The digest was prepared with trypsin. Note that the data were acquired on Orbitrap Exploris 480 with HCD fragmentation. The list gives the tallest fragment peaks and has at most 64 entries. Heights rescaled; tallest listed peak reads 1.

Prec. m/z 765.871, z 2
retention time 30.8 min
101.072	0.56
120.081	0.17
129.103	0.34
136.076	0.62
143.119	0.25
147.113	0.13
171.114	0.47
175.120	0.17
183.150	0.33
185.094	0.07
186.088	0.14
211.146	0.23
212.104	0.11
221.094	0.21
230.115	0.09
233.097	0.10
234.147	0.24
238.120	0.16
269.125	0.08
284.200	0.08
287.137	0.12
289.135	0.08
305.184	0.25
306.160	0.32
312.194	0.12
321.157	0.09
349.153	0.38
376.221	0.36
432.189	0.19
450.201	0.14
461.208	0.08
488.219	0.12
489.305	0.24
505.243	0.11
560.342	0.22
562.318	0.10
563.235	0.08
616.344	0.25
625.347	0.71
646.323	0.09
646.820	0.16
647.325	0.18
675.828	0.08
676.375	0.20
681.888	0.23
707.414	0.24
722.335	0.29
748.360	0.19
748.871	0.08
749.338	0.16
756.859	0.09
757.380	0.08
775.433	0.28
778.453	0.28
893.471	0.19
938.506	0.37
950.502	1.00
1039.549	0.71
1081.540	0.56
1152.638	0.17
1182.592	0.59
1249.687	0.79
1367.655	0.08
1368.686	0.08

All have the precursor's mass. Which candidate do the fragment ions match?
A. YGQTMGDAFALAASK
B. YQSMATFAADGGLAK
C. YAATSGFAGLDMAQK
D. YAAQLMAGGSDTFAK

The answer is A, YGQTMGDAFALAASK. Matched b and y ion counts: 16 for A, 3 for B, 2 for C and 2 for D.

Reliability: almost certain, 99%
Assignments: 101.072 is imm. Q | 120.081 is imm. F | 129.103 is y1-H2O | 136.076 is imm. Y | 147.113 is y1 | 186.088 is int GQ | 212.104 is int QT-H2O | 221.094 is b2 | 230.115 is int QT | 233.097 is int TM | 234.147 is y2 | 269.125 is int GQT-H2O | 287.137 is int GQT | 305.184 is y3 | 321.157 is a3 | 349.153 is b3 | 376.221 is y4 | 432.189 is b4-H2O | 450.201 is b4 | 489.305 is y5 | 560.342 is y6 | 563.235 is b5-H2O | 646.820 is y13-H2O^2 | 647.325 is y13-H2O^2 13C | 675.828 is y14-NH3^2 | 707.414 is y7 | 756.859 is p-H2O^2 | 778.453 is y8 | 893.471 is y9 | 950.502 is y10 | 1081.540 is y11 | 1182.592 is y12 | 1367.655 is y14